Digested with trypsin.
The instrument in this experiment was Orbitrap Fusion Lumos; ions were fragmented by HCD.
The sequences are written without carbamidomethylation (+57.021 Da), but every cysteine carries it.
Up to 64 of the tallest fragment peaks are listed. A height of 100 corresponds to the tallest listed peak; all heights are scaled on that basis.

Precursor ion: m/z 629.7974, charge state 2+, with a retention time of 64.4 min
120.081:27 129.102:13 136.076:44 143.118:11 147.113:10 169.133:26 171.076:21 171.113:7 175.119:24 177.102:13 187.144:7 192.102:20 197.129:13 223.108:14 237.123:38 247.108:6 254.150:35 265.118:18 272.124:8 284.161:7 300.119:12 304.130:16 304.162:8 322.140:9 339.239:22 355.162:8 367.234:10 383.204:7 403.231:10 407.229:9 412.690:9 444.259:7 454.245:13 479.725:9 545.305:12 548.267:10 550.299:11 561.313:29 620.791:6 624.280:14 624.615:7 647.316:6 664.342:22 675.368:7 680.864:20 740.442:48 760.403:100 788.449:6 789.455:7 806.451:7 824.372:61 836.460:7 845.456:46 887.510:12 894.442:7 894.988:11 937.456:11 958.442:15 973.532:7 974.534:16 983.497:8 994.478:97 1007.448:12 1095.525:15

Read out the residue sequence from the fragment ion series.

Since the precursor at m/z 629.7974 has charge 2+, its neutral mass is 1257.580 Da.

y ladder from the C-terminus, baseline water + proton = 19.018:
y1 175.119: +156.101 = R
y2 304.162: +129.043 = E
y3 403.231: +99.069 = V
y4 550.299: +147.068 = F
y5 664.342: +114.043 = N
y6 824.372: +160.030 = C(+57.02)
y7 937.456: +113.084 = L/I
y8 994.478: +57.022 = G
y9 1095.525: +101.047 = T
Final y -> MH+: 163.06 = Y

b ladder (N-terminus first), start = proton (1.007):
b2 265.118: +264.111 = a gap that fits T + Y (order open)
b3 322.140: +57.022 = G

The matching sequence is YTGLCNFVER, which has a calculated mass of 1257.581 Da. Telling L from I takes more than these masses.

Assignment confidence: high
Matched peaks: 994.478 -> y8 | 824.372 -> y6 | 136.076 -> Imm-Y | 237.123 -> a2 | 120.081 -> Imm-F | 175.119 -> y1 | 664.342 -> y5 | 265.118 -> b2 | 304.130 -> b3-H2O | 1095.525 -> y9 | 937.456 -> y7 | 550.299 -> y4 | 548.267 -> y9++ | 403.231 -> y3 | 412.690 -> y6++ | 322.140 -> b3 | 304.162 -> y2 | 247.108 -> b2-H2O | 647.316 -> y5-NH3 | 620.791 -> p-H2O++